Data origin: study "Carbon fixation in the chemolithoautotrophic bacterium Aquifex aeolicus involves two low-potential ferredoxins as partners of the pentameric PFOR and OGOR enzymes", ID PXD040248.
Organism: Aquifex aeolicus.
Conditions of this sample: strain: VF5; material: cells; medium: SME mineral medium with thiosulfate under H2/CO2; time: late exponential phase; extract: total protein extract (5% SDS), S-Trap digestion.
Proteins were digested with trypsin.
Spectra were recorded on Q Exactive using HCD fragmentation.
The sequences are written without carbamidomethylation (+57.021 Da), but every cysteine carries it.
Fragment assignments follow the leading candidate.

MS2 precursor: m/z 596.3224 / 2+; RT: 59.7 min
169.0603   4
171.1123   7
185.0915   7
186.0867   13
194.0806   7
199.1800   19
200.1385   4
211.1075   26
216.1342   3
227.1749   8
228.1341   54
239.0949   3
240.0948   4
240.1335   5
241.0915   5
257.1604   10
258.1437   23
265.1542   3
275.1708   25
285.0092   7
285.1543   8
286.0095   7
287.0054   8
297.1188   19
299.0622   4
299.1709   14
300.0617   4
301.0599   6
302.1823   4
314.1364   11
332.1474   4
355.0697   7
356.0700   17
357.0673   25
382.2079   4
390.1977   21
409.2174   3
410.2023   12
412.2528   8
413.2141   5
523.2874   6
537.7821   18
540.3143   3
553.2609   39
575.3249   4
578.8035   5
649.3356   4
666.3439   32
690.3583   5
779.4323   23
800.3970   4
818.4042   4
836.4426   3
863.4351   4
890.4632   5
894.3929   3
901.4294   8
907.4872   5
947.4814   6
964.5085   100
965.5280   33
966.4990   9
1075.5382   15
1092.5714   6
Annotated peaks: 275.17 (y2+) | 390.20 (y3+) | 553.26 (y4+) | 666.34 (y5+) | 779.43 (y6+) | 907.49 (y7+) | 964.51 (y8+) | 1092.57 (y9+) | 228.13 (b2+) | 285.15 (b3+) | 413.21 (b4+) | 258.14 (y2-NH3+) | 890.46 (y7-NH3+) | 947.48 (y8-NH3+) | 1075.54 (y9-NH3+) | 537.78 (y9-H2O++) | 211.11 (b2-NH3+) | 200.14 (a2+) | 257.16 (a3+) | 186.09 (internal QG) | 199.18 (internal LL-CO) | 227.17 (internal LL) | 299.17 (internal GQL) | 412.25 (internal GQLL)
Best hit: VQGQLLYDQK, 99%
Monoisotopic mass: 1190.6295 Da | Explained intensity: 63% | Bond coverage: 8 of 9 | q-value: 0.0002 | Precursor neutral mass: 1190.630 Da | Peptide ends: one end was not made by the enzyme | Order taken from the database: Q9-K10